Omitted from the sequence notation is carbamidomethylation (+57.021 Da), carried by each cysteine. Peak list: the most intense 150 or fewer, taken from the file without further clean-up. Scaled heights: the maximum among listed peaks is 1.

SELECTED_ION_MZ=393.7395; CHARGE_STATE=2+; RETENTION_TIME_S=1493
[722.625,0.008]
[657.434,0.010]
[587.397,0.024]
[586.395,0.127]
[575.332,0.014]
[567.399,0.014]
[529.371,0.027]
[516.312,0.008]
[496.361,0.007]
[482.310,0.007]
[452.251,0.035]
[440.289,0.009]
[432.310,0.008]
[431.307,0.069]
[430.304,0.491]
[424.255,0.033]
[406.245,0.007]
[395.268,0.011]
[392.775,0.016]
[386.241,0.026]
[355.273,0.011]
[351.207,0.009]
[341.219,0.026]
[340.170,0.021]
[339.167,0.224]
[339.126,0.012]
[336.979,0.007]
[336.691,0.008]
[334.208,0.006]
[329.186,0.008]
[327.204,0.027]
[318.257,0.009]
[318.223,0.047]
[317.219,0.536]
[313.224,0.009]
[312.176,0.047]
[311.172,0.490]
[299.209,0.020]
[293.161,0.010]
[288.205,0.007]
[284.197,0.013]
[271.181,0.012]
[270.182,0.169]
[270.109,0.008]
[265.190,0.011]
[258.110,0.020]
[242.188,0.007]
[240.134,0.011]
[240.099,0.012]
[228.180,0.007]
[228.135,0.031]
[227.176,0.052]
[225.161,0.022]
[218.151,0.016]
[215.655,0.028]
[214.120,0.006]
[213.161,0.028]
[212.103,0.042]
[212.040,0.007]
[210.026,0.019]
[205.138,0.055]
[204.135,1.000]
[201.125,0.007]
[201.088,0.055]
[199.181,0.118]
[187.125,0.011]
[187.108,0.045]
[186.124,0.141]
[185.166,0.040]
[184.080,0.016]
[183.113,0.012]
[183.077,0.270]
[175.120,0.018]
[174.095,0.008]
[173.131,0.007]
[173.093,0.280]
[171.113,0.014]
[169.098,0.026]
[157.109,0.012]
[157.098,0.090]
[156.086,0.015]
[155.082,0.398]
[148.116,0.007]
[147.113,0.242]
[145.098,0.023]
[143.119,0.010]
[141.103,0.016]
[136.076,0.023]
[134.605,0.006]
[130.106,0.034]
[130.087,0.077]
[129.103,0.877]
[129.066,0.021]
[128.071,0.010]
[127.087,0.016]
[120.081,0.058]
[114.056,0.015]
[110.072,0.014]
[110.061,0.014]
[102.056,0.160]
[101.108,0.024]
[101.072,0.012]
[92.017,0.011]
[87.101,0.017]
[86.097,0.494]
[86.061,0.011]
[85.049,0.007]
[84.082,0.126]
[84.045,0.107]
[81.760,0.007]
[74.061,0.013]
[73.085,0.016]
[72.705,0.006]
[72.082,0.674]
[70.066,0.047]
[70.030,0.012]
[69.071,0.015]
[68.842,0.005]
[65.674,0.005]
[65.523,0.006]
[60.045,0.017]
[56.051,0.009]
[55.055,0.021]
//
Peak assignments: y1 147.113 | y2 204.135 | y3 317.219 | y4 430.304 | y4++ 215.655 | y5 529.371 | y5++ 265.190 | y6 586.395 | y7 657.434 | b2 201.088 | b3 258.110 | y1-H2O 129.103 | y1-NH3 130.087 | y2-H2O 186.124 | y2-NH3 187.108 | y3-H2O 299.209 | b2-H2O 183.077 | b3-H2O 240.099 | b4-H2O 339.167 | b5-H2O 452.251 | a1 102.056 | a2 173.093 | AG-CO internal 101.072 | AG internal 129.066 | IG-CO internal 143.119 | GV internal 157.098 | IG internal 171.113 | VI-CO internal 185.166 | II-CO internal 199.181 | VI internal 213.161 | II internal 227.176 | AGV internal 228.135 | GVI internal 270.182 | IIG internal 284.197 | AGVI internal 341.219 | immonium V 72.082 | immonium E-H2O 84.045 | immonium K-NH3 84.082 | immonium L/I 86.097 | immonium K 101.108 | immonium V M+1 73.085 | immonium E-H2O M+1 85.049 | immonium L/I M+1 87.101 | y1-H2O M+1 130.106 | y1 M+1 148.116 | a2 M+1 174.095 | b2-H2O M+1 184.080 | y2-H2O M+1 187.125 | y2 M+1 205.138 | II internal M+1 228.180 | y3 M+1 318.223 | b4-H2O M+1 340.170 | y4 M+1 431.307 | y4 M+2 432.310 | y6 M+1 587.397
Possible sequences:
* EAGVIIGK	99%
Molecular formula: C35H63N9O11; Calculated mass: 785.4647 Da; Intensity explained: 79%; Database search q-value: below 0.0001; Precursor neutral mass: 785.464 Da; Order not shown by the fragments: none

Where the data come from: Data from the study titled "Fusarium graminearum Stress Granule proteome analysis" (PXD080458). This sample is of Fusarium graminearum origin. Recorded for this sample: extract: stress granule-enriched fraction. Enzymatic digestion was performed using trypsin. Spectra from Q Exactive.